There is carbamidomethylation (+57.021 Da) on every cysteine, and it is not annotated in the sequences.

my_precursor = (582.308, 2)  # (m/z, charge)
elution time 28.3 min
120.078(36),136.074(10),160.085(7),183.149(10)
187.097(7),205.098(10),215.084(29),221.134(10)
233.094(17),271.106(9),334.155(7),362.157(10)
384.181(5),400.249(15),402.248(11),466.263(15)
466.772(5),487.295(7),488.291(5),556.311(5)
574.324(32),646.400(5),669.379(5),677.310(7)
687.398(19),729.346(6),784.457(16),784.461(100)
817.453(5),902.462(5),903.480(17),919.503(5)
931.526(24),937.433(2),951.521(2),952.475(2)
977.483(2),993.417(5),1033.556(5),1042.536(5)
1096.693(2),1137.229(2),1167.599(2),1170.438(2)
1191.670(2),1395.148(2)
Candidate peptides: {"MTFPISSPGVK": 0.99}
Monoisotopic mass: 1162.6056 Da
Backbone bonds with an ion: 6 of 10
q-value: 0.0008
Organism: Cicer arietinum
Neutral mass: 1162.601 Da
Annotated peaks: 400.249 is y4; 487.295 is y5; 574.324 is y6; 687.398 is y7; 784.457 is y8; 931.526 is y9; 466.263 is y9++; 233.094 is b2; 556.311 is y6-H2O; 215.084 is b2-H2O; 362.157 is b3-H2O; 205.098 is a2; 120.078 is Imm-F

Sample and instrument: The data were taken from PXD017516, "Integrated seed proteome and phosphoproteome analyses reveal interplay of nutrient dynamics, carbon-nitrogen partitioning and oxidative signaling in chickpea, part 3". Organism of origin: Cicer arietinum. Phenol extraction with methanolic ammonium acetate precipitation, TFE-based in-solution trypsin digestion, TiO2 phosphopeptide enrichment; LC-MS/MS on TripleTOF 6600. Proteolysis was carried out with trypsin. Acquisition instrument: TripleTOF 6600.